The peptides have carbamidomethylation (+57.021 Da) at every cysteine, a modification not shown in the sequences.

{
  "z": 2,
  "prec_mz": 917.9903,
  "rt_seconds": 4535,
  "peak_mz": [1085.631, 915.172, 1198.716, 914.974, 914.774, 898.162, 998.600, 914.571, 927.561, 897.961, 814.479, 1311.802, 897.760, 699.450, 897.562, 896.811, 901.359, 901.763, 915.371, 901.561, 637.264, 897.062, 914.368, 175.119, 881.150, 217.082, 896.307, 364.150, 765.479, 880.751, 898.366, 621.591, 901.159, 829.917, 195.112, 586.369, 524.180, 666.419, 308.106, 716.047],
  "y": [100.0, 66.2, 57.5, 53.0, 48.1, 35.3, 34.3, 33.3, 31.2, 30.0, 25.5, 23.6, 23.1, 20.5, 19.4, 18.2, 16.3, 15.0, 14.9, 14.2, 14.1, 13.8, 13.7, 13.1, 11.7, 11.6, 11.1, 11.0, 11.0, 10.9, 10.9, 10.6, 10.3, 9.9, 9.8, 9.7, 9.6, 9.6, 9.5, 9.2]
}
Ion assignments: 175.12 y1, 217.08 b2, 308.11 int(FC), 364.15 b3, 524.18 b4, 586.37 y5, 637.26 b5, 699.45 y6, 814.48 y7, 927.56 y8, 998.60 y9, 1085.63 y10, 1198.72 y11, 1311.80 y12
Peptide candidates:
  TDFCLLSALDLAQLVR (99%)
Calculated monoisotopic mass: 1833.9659 Da | Precursor error: +0.1 ppm | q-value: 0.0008 | Protein's organism: Synechocystis sp. | Specificity: one end was not made by the enzyme | Residues whose order the peaks leave open: T1-D2, A12-V15

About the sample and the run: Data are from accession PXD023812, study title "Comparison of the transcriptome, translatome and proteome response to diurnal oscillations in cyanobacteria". Biological source: Synechocystis sp. PCC 6803 substr. GT-I. Proteins were cut into peptides with trypsin. Precursors were fragmented using HCD; instrument: Q Exactive HF.